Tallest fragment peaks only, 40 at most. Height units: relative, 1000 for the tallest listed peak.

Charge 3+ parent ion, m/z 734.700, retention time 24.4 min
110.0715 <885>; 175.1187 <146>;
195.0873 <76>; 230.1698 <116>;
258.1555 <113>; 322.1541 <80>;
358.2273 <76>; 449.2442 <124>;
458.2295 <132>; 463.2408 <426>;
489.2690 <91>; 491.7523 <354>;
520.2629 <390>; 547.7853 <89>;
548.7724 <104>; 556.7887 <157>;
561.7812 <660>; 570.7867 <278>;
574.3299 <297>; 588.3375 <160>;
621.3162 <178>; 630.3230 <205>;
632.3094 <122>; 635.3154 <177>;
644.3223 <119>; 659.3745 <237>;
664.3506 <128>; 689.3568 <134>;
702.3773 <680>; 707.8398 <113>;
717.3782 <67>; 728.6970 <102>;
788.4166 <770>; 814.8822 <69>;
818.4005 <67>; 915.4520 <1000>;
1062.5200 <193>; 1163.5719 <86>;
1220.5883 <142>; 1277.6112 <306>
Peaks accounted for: 110.0715 -> imm(H), 175.1187 -> y1, 195.0873 -> internal HG, 230.1698 -> intact tag, 358.2273 -> b1, 458.2295 -> y8^2+, 463.2408 -> b6^2+, 489.2690 -> b2, 491.7523 -> b7^2+, 520.2629 -> b8^2+, 561.7812 -> b9-H2O^2+, 570.7867 -> b9^2+, 574.3299 -> y5, 588.3375 -> b3, 635.3154 -> b10-H2O^2+, 644.3223 -> b10^2+, 659.3745 -> b4, 689.3568 -> y6, 707.8398 -> y13^2+, 728.6970 -> p-H2O^3+, 788.4166 -> b5, 814.8822 -> b13^2+, 818.4005 -> y7, 915.4520 -> y8, 1062.5200 -> y9, 1163.5719 -> y10, 1220.5883 -> y11, 1277.6112 -> y12
Candidate sequences:
- [TMT6plex]-QMVAEHGGTFPEDVQTAR | 0.99
Matched intensity: 79%
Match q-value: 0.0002
Organism: Oceanidesulfovibrio marinus
Order not fixed by the main ion series: V14-A17

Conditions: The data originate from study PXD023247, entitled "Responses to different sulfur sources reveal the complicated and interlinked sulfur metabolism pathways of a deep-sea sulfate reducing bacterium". Source species: Oceanidesulfovibrio marinus. Conditions of this sample: run type: fraction series; strain: CS1; material: cells. Proteolysis: trypsin. The instrument was Q Exactive Plus, and the fragmentation method was HCD.